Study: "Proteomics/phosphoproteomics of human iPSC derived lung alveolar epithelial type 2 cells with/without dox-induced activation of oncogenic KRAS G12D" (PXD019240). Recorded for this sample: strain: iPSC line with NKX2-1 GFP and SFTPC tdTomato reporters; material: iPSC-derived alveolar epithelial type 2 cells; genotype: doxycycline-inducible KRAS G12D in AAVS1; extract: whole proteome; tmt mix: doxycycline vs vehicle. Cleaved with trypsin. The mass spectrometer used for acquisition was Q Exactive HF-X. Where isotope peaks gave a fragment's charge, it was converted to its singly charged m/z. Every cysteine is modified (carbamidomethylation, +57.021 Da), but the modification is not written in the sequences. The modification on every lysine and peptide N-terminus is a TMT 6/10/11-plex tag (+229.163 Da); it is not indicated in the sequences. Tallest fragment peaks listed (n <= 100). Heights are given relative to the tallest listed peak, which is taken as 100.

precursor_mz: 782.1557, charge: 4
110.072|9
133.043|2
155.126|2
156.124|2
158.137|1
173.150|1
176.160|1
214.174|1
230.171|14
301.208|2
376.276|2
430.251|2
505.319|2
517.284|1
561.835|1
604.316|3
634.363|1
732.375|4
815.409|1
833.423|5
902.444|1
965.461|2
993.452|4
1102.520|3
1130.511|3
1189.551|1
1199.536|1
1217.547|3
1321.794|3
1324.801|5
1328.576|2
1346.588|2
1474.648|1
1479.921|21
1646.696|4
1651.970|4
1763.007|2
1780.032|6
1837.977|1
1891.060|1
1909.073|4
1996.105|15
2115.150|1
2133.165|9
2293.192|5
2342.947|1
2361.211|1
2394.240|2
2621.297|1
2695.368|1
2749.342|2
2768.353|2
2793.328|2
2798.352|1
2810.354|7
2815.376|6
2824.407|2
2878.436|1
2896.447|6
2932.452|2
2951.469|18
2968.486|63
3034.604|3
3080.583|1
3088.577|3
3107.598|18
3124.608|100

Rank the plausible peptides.
AESSQTCHSEQGDKKMEEK
Reliability: 99%

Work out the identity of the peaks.
| m/z | ion |
|---|---|
| 110.072 | immonium H |
| 133.043 | immonium C(cam) |
| 230.171 | intact tag |
| 301.208 | b1 |
| 376.276 | y1 |
| 430.251 | b2 |
| 505.319 | y2 |
| 517.284 | b3 |
| 561.835 | y5(2+) |
| 604.316 | b4 |
| 634.363 | y3 |
| 732.375 | b5 |
| 815.409 | b6-H2O |
| 833.423 | b6 |
| 965.461 | a7 |
| 993.452 | b7 |
| 1102.520 | a8 |
| 1130.511 | b8 |
| 1189.551 | a9 |
| 1199.536 | b9-H2O |
| 1217.547 | b9 |
| 1328.576 | b10-H2O |
| 1346.588 | b10 |
| 1474.648 | b11 |
| 1479.921 | y6 |
| 1646.696 | b13 |
| 1651.970 | y8 |
| 1763.007 | y9-NH3 |
| 1780.032 | y9 |
| 1891.060 | y10-H2O |
| 1909.073 | y10 |
| 1996.105 | y11 |
| 2115.150 | y12-H2O |
| 2133.165 | y12 |
| 2293.192 | y13 |
| 2361.211 | b15 |
| 2394.240 | y14 |
| 2621.297 | b17 |

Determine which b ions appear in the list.
b1, b2, b3, b4, b5, b6, b7, b8, b9, b10, b11, b13, b15 and b17.

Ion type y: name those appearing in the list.
y1, y2, y3, y5, y6, y8, y9, y10, y11, y12, y13 and y14.